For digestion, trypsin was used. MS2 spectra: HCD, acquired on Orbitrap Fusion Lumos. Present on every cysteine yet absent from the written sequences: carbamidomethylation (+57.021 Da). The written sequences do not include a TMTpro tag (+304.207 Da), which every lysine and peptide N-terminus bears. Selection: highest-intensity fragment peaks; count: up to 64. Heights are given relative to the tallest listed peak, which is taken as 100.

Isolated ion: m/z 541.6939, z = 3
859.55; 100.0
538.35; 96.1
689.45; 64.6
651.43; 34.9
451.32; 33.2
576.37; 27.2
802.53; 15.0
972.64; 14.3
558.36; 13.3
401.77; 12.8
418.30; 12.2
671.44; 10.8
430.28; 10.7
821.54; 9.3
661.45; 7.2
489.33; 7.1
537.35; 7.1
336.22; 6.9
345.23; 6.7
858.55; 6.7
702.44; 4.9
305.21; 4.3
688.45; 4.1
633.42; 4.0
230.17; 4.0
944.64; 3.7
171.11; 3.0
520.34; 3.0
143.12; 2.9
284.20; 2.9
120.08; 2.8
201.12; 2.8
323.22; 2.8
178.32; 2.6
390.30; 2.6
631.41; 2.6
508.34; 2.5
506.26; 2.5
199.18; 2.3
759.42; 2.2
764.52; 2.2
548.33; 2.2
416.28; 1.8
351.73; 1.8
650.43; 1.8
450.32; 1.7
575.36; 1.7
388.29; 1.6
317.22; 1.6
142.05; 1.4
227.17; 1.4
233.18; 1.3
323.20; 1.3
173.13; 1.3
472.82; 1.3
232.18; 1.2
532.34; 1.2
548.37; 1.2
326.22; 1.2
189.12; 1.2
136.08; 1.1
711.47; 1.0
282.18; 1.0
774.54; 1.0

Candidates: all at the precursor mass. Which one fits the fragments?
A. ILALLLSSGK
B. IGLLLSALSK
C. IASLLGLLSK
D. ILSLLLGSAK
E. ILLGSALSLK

Answer: C, IASLLGLLSK. Tally of matched b and y ions: 3 for A, 6 for B, 13 for C, 2 for D and 7 for E.

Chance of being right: 99%
Identified fragments: 143.12 int LG-28, 171.11 int LG, 173.13 int SL-28, 199.18 int LL-28, 201.12 int SL, 227.17 int LL, 284.20 int LLG, 305.21 tag ion, 317.22 y3-18^2, 326.22 y3^2, 390.30 a1, 418.30 b1, 451.32 y1, 489.33 b2, 520.34 y2-18, 538.35 y2, 548.37 a3, 558.36 b3-18, 576.37 b3, 633.42 y3-18, 651.43 y3, 661.45 a4, 671.44 b4-18, 689.45 b4, 764.52 y4, 774.54 a5, 802.53 b5, 821.54 y5, 859.55 b6, 944.64 a7, 972.64 b7